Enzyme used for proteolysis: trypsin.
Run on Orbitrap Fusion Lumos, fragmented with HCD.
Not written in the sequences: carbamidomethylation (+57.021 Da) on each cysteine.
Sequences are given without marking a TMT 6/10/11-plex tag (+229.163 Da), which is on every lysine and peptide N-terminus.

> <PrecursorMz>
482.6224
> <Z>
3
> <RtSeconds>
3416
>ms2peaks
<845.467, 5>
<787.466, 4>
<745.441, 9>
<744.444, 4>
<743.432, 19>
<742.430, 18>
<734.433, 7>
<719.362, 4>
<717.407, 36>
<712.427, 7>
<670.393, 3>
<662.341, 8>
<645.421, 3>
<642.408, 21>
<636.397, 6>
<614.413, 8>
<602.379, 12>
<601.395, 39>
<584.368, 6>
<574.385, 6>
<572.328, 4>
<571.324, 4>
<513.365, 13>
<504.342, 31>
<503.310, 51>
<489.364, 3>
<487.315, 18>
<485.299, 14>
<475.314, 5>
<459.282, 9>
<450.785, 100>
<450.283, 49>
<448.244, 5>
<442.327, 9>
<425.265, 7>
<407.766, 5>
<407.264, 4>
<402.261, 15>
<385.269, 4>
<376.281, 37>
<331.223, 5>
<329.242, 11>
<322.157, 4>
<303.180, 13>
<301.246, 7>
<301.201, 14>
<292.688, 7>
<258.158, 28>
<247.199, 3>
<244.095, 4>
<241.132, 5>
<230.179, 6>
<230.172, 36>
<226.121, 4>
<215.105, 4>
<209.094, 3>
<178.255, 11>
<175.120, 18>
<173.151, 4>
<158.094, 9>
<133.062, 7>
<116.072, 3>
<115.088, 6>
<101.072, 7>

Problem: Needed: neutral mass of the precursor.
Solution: Using (m/z − 1.00728) × 3, the mass is 1444.845 Da.

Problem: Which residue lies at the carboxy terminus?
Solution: Lysine, i.e. K.

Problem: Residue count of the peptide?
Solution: 9 residues long.

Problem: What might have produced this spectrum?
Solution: TATVDQPQK [almost certain]

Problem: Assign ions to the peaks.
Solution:
| m/z | ion |
|---|---|
| 503.31 | b3 |
| 601.40 | y3 |
| 376.28 | y1 |
| 230.17 | cleaved tag |
| 717.41 | b5 |
| 504.34 | y2 |
| 487.32 | y2-NH3 |
| 402.26 | b2 |
| 485.30 | b3-H2O |
| 301.20 | y3^2+ |
| 602.38 | b4 |
| 712.43 | y4-NH3 |
| 292.69 | y3-NH3^2+ |
| 101.07 | Q immonium |
| 574.39 | a4 |
| 584.37 | b4-H2O |
| 475.31 | a3 |
| 845.47 | b6 |
| 331.22 | b1 |

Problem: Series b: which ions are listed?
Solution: b1, b2, b3, b4, b5 and b6.

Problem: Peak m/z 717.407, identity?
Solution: For m/z 717.407, the assignment is b5: the first 5 residues (TATVD), charge 1+.

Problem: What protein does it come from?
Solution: Phosphoribosylformylglycinamidine synthase (Dhaf_1471, B8FNZ8), residues 994 to 1002.